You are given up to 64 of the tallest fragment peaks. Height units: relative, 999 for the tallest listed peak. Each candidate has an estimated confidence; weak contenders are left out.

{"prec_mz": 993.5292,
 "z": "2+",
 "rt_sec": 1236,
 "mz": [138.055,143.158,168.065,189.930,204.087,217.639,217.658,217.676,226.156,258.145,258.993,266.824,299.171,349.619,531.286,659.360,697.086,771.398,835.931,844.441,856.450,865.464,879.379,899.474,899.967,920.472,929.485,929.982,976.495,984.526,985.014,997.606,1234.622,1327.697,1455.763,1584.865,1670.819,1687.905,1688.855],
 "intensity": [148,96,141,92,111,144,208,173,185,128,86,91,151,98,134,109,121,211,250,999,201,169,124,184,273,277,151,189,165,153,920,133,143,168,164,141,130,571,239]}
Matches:
#1 VAQPKEVYRQQQQQQK (0.90)
PTMs: none
Elemental formula: C85H140N28O27
Calculated mass: 1985.0443 Da
Bonds covered: 6 of 15
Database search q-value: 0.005
Precursor neutral mass: 1985.044 Da
Residues the ladder does not order: V1-Q3, P4-V7, Y8-Q11
Peak annotations: {"844.441": "y_13^2", "985.014": "p-17^2", "1687.905": "y_13", "920.472": "b_15^2", "899.967": "y_14-17^2", "835.931": "y_13-17^2", "856.450": "b_14^2", "226.156": "int(PK)", "899.474": "y_14-18^2", "1327.697": "b_11", "1455.763": "b_12", "984.526": "p-18^2", "299.171": "b_3", "1234.622": "y_9", "531.286": "y_4", "258.145": "y_2-17"}

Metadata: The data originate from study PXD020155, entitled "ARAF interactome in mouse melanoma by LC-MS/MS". Derived from Mus musculus. The sample: strain: NRAS-mutated mouse melanoma cells; material: cultured melanoma cells; medium: HAM F-12 with 10% fetal bovine serum; extract: anti-ARAF immunoprecipitation, on-bead tryptic digest. Enzyme: trypsin. Fragmentation by HCD; spectra measured on Q Exactive HF-X.